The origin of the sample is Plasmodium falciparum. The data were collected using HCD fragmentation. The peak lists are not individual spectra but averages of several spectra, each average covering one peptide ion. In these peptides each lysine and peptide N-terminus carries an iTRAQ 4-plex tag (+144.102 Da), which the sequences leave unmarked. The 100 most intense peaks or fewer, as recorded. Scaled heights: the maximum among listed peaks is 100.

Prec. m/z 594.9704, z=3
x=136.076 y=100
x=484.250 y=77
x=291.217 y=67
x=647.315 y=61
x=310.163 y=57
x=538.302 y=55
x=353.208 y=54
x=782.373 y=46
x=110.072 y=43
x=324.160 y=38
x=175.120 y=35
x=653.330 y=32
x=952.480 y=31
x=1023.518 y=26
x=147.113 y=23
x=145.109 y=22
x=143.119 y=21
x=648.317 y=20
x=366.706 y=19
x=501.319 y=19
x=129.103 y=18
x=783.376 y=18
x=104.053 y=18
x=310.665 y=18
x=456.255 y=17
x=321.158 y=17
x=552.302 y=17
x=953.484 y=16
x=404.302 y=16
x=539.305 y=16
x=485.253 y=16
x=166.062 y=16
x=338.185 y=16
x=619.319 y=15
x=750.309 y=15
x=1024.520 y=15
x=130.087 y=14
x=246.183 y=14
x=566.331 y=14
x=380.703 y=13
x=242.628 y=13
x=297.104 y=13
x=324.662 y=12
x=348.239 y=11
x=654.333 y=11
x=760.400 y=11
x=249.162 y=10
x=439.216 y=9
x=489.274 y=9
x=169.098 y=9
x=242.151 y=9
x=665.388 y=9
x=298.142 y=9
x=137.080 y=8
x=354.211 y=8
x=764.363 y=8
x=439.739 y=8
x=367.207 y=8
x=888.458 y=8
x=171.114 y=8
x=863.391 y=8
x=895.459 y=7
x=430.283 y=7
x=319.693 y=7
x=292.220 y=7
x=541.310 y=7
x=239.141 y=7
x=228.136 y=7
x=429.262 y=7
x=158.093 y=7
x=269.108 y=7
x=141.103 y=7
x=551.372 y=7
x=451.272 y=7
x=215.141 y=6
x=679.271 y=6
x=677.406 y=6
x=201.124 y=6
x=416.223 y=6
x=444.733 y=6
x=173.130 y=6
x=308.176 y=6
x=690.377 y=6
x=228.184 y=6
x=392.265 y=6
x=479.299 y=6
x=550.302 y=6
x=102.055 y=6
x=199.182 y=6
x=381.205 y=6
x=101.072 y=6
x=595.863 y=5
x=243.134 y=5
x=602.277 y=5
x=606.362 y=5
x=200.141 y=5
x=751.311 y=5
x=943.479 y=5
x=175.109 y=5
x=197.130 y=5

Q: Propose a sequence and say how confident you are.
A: AHMYIAGIEDSLYR - confident, 99%

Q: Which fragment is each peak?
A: 102.055 = immonium E, 104.053 = immonium M, 110.072 = immonium H, 136.076 = immonium Y, 137.080 = immonium Y iso1, 143.119 = int. GI-CO, 145.109 = intact tag, 158.093 = y_1-NH3, 171.114 = int. GI, 173.130 = int. SL-CO, 175.120 = y_1, 201.124 = int. SL, 215.141 = int. IE-CO, 242.151 = int. IAG, 242.628 = b_3²⁺, 243.134 = int. IE, 269.108 = int. HM, 321.158 = y_2-NH3, 324.160 = b_4²⁺, 324.662 = b_4²⁺ iso1, 338.185 = y_2, 353.208 = b_2, 354.211 = b_2 iso1, 380.703 = b_5²⁺, 381.205 = b_5²⁺ iso1, 416.223 = b_6²⁺, 444.733 = b_7²⁺, 451.272 = y_3, 456.255 = a_3, 484.250 = b_3, 485.253 = b_3 iso1, 538.302 = y_4, 539.305 = y_4 iso1, 619.319 = a_4, 647.315 = b_4, 648.317 = b_4 iso1, 653.330 = y_5, 654.333 = y_5 iso1, 760.400 = b_5, 764.363 = y_6-H2O, 782.373 = y_6, 783.376 = y_6 iso1, 888.458 = b_7, 895.459 = y_7, 952.480 = y_8, 953.484 = y_8 iso1, 1023.518 = y_9, 1024.520 = y_9 iso1

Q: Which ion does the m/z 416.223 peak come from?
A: The ion observed at m/z 416.223 is b_6²⁺. It represents the first 6 residues (AHMYIA), charge 2+.

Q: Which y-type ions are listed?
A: y1, y2, y3, y4, y5, y6, y7, y8 and y9.

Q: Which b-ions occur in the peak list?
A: b2, b3, b4, b5, b6 and b7.